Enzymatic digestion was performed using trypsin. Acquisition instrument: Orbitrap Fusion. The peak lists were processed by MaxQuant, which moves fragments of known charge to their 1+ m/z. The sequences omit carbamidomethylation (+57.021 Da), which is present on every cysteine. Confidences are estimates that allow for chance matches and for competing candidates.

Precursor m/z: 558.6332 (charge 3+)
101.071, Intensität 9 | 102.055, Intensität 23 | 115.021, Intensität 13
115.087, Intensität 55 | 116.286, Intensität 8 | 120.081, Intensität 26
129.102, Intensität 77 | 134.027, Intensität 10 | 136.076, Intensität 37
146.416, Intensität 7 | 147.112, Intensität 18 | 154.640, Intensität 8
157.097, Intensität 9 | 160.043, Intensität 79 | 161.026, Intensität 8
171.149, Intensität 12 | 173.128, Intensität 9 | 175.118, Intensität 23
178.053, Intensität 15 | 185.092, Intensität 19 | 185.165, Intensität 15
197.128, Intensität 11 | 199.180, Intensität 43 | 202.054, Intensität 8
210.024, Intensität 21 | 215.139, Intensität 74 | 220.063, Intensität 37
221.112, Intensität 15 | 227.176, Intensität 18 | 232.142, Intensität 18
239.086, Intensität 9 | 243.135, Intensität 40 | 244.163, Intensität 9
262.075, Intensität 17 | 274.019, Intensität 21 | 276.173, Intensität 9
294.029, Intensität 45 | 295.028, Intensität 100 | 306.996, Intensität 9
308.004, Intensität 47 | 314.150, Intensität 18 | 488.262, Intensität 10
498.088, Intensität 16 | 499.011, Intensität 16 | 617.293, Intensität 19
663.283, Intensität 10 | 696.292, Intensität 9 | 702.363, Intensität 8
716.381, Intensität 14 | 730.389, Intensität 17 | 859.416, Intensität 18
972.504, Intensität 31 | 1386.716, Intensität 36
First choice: LEPSFKLELENQAR
How sure: 99%
Mods: none
Chemical formula: C74H120N20O24
Calculated monoisotopic mass: 1672.8784 Da
Intensity explained: 24%
Measured neutral mass: 1672.878 Da
Order not shown by the fragments: L1-E2, P3-K6, N11-A13
Identified fragments: imm Q 101.071; imm E 102.055; imm F 120.081; y(1) 175.118; a(2) 215.139; b(2) 243.135; y(4) 488.262; y(5) 617.293; y(12)++ 716.381; y(6) 730.389; y(7) 859.416; y(8) 972.504